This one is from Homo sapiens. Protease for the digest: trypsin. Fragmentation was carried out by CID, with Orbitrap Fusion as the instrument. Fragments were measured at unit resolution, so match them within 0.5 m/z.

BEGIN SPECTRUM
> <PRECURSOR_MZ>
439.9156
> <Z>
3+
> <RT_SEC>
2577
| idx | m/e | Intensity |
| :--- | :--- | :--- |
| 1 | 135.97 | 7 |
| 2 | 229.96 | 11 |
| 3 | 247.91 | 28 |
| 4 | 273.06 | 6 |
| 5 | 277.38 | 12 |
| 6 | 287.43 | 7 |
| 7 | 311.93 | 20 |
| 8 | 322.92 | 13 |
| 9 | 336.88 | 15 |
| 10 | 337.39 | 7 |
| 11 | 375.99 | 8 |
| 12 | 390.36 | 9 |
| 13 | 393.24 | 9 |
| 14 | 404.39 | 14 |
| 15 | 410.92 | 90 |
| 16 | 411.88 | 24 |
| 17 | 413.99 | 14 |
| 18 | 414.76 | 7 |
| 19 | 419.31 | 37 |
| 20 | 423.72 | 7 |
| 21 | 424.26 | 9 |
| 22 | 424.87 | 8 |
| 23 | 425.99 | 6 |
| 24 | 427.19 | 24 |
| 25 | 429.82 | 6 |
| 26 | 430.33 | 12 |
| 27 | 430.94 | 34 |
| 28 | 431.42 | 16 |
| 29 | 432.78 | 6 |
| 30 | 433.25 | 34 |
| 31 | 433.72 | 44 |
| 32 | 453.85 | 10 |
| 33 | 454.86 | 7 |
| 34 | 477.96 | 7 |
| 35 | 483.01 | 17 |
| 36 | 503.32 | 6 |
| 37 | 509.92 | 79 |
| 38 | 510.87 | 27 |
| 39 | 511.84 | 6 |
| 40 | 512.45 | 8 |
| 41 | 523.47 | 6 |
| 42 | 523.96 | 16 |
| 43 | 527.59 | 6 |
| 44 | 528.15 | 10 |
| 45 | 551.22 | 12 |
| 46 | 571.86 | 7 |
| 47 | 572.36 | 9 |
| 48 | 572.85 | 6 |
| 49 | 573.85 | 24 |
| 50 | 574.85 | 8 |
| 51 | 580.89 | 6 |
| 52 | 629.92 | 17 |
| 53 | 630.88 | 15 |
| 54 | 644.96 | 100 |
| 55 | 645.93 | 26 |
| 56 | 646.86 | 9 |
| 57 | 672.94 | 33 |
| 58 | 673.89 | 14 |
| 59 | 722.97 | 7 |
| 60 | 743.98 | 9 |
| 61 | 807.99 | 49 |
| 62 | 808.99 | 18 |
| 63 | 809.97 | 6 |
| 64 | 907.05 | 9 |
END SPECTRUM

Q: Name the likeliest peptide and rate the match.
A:
1. [+229.1629]-ALC[+57.0215]AYVVHR | firm, 99%

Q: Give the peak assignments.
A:
311.93	y2
322.92	b4(2+)
336.88	y5(2+)
404.39	b5(2+)
410.92	y3
411.88	y3+i
413.99	b2
433.72	precursor-H2O(3+)
453.85	b6(2+)
509.92	y4
510.87	y4+i
572.36	b8(2+)
573.85	b3
574.85	b3+i
644.96	b4
645.93	b4+i
672.94	y5
673.89	y5+i
743.98	y6
807.99	b5
808.99	b5+i
907.05	b6

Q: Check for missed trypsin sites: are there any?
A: Count: 0.

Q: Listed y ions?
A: y2, y3, y4, y5 and y6.

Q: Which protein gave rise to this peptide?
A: EMILIN-3 (EMILIN3, Q9NT22), residues 57 to 65.

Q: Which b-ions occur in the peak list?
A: b2, b3, b4, b5, b6 and b8.